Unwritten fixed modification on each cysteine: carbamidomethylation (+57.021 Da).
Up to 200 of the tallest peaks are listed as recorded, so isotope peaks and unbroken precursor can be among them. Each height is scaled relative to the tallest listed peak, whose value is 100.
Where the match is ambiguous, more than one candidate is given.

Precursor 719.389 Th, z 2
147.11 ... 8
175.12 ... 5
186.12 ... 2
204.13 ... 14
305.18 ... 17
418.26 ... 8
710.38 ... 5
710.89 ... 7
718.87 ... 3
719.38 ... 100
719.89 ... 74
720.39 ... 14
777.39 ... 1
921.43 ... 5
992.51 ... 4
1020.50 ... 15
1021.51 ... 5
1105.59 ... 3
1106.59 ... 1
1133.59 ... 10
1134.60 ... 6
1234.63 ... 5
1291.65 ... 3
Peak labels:
mz,ion
147.11,y(1)
204.13,y(2)
305.18,y(3)
418.26,y(4)
777.39,b(6)
921.43,b(8)
1020.50,b(9)
1133.59,b(10)
1234.63,b(11)
1291.65,b(12)
186.12,y(2)-H2O
992.51,a(9)
1105.59,a(10)
710.38,precursor-H2O++
719.38,precursor++
710.89,precursor-H2O++ iso1
719.89,precursor++ iso1
720.39,precursor++ iso2
1021.51,b(9) iso1
1106.59,a(10) iso1
1134.60,b(10) iso1
Match: LTNRYESGVLTGK, 65% or ITNRYESGVLTGK, 35%

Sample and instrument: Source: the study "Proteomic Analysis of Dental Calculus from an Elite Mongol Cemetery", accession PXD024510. Sample conditions: organism: Homo sapiens; material: dental calculus (archaeological); extract: SP3 protein extraction, trypsin digest. Peptides were produced with trypsin as the protease. Spectra from Q Exactive.